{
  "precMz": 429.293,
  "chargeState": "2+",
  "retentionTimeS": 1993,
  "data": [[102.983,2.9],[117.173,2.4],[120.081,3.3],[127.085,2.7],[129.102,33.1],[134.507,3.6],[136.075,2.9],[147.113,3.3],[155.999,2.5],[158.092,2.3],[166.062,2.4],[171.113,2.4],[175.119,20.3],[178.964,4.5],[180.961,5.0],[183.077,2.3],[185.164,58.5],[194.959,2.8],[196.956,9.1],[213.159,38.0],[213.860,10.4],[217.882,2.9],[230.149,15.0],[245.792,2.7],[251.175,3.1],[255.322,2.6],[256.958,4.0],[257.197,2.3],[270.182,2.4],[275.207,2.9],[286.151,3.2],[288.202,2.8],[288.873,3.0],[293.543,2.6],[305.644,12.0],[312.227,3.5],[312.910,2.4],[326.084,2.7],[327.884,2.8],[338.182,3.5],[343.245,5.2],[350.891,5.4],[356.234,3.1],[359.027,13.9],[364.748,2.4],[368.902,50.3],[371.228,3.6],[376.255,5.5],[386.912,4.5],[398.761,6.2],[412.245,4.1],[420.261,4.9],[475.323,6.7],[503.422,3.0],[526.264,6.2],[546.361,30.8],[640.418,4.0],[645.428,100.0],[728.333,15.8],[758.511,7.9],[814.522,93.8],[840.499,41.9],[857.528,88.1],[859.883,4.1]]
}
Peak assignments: y1 +K (147.113), y2 +K (275.207), y3 +T (376.255), y4 +V (475.323), y5 +A (546.361), y6 +V (645.428), y7 +L (758.511), b2 +VL (213.159), b3 +V (312.227), y1-H2O (129.102), y2-H2O (257.197), a2 (185.164), int. VAV (270.182), int. VAVT (371.228)
Peptide: VLVAVTKK
Assignment confidence: confident, 99%
Also possible: none close
Formula: C40H76N10O10
Intensity explained: 37%
Cleavages seen: 7 of 7
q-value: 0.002
Source protein: Titin (Ttn, A2ASS6)
Protein's organism: Mus musculus
Observed mass: 856.571 Da

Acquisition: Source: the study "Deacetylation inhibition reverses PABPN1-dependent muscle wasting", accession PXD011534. Species: Mus musculus. Proteolysis was carried out with trypsin. Mass spectrometer: Q Exactive.